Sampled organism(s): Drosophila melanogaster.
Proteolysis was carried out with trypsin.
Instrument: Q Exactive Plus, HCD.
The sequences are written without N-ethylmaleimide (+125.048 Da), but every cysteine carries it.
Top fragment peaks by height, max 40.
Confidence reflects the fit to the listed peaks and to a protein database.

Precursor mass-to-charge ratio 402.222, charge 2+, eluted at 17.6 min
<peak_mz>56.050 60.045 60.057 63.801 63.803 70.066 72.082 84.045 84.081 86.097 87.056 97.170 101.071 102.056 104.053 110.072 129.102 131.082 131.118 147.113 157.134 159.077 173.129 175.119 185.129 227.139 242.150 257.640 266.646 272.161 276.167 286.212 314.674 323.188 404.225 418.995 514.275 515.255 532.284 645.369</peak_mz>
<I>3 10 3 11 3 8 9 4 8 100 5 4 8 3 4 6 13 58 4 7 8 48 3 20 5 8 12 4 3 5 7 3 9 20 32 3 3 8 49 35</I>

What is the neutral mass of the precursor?
Computed: 802.429 Da. Method: (m/z − 1.00728) × 2.

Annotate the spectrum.
60.045 [a1] | 84.045 [imm(Q-NH3)] | 86.097 [imm(L/I)] | 101.071 [imm(Q)] | 131.082 [a2] | 157.134 [internal-AL-CO] | 159.077 [b2] | 175.119 [y1] | 185.129 [internal-AL] | 242.150 [internal-LQ] | 257.640 [y4-H2O^2] | 266.646 [y4^2] | 272.161 [b3] | 276.167 [y2] | 314.674 [y5-NH3^2] | 323.188 [y5^2] | 404.225 [y3] | 514.275 [y4-H2O] | 515.255 [y4-NH3] | 532.284 [y4] | 645.369 [y5]

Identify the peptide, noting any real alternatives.
SALQQTR
Probability: 99%

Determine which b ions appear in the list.
b2 and b3.